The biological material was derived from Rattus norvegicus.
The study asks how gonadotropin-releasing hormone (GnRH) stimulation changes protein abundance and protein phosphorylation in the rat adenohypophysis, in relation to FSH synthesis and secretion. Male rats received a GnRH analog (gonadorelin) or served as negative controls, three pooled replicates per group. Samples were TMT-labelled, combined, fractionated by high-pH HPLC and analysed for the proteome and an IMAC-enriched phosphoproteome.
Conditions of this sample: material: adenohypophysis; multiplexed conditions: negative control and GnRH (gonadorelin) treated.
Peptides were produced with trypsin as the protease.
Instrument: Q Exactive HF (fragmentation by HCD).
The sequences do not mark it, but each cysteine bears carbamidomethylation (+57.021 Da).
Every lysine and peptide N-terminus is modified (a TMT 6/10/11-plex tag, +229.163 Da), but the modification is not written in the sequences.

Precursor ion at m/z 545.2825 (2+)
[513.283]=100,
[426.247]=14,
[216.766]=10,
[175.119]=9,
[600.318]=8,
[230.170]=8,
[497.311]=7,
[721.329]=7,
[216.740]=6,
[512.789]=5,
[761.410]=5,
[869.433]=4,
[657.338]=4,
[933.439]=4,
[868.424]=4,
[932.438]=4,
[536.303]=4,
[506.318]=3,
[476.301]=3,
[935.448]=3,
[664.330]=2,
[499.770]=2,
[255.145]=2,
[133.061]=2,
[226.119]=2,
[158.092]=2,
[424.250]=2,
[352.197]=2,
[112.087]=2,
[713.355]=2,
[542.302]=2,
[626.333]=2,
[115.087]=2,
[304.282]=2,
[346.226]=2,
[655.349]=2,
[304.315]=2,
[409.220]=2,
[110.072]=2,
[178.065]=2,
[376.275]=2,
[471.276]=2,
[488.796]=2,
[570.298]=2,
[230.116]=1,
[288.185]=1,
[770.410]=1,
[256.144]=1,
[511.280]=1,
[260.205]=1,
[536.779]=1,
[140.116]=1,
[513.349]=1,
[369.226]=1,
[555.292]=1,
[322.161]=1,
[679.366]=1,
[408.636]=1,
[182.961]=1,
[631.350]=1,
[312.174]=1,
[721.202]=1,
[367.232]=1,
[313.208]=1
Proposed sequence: M[Oxidation]SAEGPPR
ID confidence: 99%
Modifications: oxidation on M1 | Elemental formula: C42[13C]4H77N12[15N]O15S | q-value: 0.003 | Observed mass: 1088.550 Da
Ion assignments: {"513.283": "p-CH4SO²⁺", "426.247": "y4", "175.119": "y1", "600.318": "b4-CH4SO", "230.170": "intact tag", "721.329": "b5", "657.338": "b5-CH4SO", "664.330": "b4", "255.145": "y2-NH3", "158.092": "y1-NH3", "352.197": "y3-NH3", "112.087": "imm(R-NH3)", "713.355": "y7", "626.333": "y6", "409.220": "y4-NH3", "471.276": "b3-CH4SO", "369.226": "y3", "555.292": "y5"}